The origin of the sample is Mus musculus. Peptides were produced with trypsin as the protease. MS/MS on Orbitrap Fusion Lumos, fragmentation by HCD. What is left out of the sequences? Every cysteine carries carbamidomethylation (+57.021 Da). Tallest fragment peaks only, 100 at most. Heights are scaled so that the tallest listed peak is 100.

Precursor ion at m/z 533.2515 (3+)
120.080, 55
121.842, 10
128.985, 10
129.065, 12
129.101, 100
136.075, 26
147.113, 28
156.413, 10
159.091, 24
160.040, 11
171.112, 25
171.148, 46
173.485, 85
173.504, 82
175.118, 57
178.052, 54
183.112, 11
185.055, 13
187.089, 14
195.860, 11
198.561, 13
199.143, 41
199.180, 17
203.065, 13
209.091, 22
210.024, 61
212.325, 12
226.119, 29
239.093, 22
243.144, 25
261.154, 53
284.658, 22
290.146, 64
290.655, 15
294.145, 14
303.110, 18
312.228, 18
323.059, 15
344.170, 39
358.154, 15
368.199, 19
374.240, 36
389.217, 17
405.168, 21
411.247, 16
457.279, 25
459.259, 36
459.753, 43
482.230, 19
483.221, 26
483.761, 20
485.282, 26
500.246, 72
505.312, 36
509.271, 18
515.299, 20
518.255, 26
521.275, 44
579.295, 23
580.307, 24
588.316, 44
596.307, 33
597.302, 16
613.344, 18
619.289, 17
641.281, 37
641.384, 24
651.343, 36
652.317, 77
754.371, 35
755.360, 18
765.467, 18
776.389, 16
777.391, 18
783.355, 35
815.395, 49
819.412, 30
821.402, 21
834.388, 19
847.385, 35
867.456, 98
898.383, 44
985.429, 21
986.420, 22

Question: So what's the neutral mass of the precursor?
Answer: First m/z − 1.00728, then × 3: 1596.733 Da.

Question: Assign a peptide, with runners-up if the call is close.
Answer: NKEQLSDMMM[+15.9949]INK
Confidence: high

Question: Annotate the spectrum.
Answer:
* 147.113 = y1+
* 261.154 = y2+
* 374.240 = y3+
* 521.275 = y4+
* 652.317 = y5+
* 783.355 = y6+
* 898.383 = y7+
* 243.144 = b2+
* 500.246 = b4+
* 815.395 = b7+
* 129.101 = y1-H2O+
* 457.279 = y4-CH4SO+
* 588.316 = y5-CH4SO+
* 834.388 = y7-CH4SO+
* 226.119 = b2-NH3+
* 483.221 = b4-NH3+
* 596.307 = b5-NH3+
Probable co-eluting peptide: KFSEEPEVAANFTK/3 at m/z 532.94, with y4+ 509.271, y5+ 580.307, y6+ 651.343, b7+ 847.385